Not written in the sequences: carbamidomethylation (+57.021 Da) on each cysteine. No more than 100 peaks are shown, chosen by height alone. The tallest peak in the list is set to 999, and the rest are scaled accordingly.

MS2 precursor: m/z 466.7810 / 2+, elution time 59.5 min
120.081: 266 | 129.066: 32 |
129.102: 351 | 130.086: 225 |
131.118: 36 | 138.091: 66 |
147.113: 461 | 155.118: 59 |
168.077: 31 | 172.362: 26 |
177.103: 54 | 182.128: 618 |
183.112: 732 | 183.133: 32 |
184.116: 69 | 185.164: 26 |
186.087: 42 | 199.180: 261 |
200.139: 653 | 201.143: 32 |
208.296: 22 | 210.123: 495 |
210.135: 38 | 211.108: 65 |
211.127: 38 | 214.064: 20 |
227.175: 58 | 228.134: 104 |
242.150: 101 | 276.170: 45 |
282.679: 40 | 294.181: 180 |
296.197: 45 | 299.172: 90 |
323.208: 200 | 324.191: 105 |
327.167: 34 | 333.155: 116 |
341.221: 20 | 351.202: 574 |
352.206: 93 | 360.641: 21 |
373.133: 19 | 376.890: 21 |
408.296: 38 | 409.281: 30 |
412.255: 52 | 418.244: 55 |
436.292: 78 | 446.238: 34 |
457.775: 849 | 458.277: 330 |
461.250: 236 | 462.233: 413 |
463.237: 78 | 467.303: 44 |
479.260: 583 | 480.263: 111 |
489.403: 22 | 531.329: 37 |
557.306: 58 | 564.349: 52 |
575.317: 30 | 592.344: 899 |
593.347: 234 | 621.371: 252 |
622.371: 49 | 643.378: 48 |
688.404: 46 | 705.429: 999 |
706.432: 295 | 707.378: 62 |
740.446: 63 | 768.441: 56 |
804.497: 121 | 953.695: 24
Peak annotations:
m/z 147.11: y1 +K
m/z 294.18: y2 +F
m/z 351.20: y3 +G
m/z 479.26: y4 +Q
m/z 592.34: y5 +I
m/z 705.43: y6 +I
m/z 804.50: y7 +V
m/z 228.13: b2 +QV
m/z 341.22: b3 +I
m/z 129.10: y1-H2O
m/z 130.09: y1-NH3
m/z 276.17: y2-H2O
m/z 461.25: y4-H2O
m/z 462.23: y4-NH3
m/z 575.32: y5-NH3
m/z 688.40: y6-NH3
m/z 210.12: b2-H2O
m/z 211.11: b2-NH3
m/z 323.21: b3-H2O
m/z 324.19: b3-NH3
m/z 436.29: b4-H2O
m/z 564.35: b5-H2O
m/z 621.37: b6-H2O
m/z 768.44: b7-H2O
m/z 200.14: a2
m/z 457.78: precursor-H2O(2+)
m/z 186.09: QG internal
m/z 199.18: II-CO internal
m/z 227.18: II internal
m/z 242.15: IQ internal
m/z 299.17: IQG internal
m/z 333.16: QGF internal
m/z 412.26: IIQG internal
m/z 446.24: IQGF internal
m/z 120.08: Imm-F
m/z 201.14: a2 isotope
m/z 211.13: b2-H2O isotope
m/z 352.21: y3 isotope
m/z 458.28: precursor-H2O(2+) isotope
m/z 463.24: y4-NH3 isotope
m/z 480.26: y4 isotope
m/z 593.35: y5 isotope
m/z 622.37: b6-H2O isotope
m/z 706.43: y6 isotope
Matches:
#1 QVIIQGFK	confident, 99%
Mods: none; Molecular formula: C44H73N11O11; Share of listed intensity explained: 80%; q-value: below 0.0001; Source protein: Structural maintenance of chromosomes protein (LOC113505843, A0A7E5WUG4); Position in protein: 5-12; Species: Trichoplusia ni

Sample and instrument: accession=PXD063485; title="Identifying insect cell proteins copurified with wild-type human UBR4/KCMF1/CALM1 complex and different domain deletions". Sample species: Trichoplusia ni. Sample details: strain: High Five cells; material: purified recombinant human UBR4/KCMF1/CALM1 complex with copurified insect proteins; extract: HisTrap affinity and size-exclusion purification. The digestion used trypsin. Instrument: Orbitrap Exploris 480; fragmentation: HCD.